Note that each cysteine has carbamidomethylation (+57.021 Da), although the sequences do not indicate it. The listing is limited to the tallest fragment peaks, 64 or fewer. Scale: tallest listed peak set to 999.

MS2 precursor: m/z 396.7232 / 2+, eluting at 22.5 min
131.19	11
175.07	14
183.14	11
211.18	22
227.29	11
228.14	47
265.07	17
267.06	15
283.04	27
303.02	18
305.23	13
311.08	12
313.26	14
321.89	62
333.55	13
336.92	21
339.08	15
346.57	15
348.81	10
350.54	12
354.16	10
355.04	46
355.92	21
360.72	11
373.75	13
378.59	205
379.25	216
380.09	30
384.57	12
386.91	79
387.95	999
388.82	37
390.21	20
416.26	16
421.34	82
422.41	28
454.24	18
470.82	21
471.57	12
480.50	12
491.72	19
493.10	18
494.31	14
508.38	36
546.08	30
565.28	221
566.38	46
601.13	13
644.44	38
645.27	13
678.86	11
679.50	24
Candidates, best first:
  LNGSVFR - confident, 99%
Elemental formula: C35H57N11O10
Monoisotopic mass: 791.4290 Da
Error: +3.6 ppm
Explained intensity: 56%
Bond coverage: 4 of 6
Protein: Pyruvate, phosphate dikinase (Tb11.02.4150, Q385E1)
Location: 511-517
Species: Trypanosoma brucei
Order taken from the database: V5-R7
Fragment annotation: b2-NH3 (211.18); b2 (228.14); b4-NH3 (355.04); prec-H2O^2+ (387.95); y3 (421.34); y3 iso1 (422.41); y4 (508.38); y5 (565.28); y5 iso1 (566.38); y6 (679.50)

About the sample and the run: Sampled organism(s): Trypanosoma brucei. Experimental condition: material: cell lysate; treatment: affinity pull-down with TbUMSBP2 bait; extract: high-salt eluate, SDS-PAGE gel band, tryptic digest. Proteins were subjected to digestion with trypsin. MS2 spectra: CID, acquired on LTQ Orbitrap. Fragment tolerance: 0.5 m/z.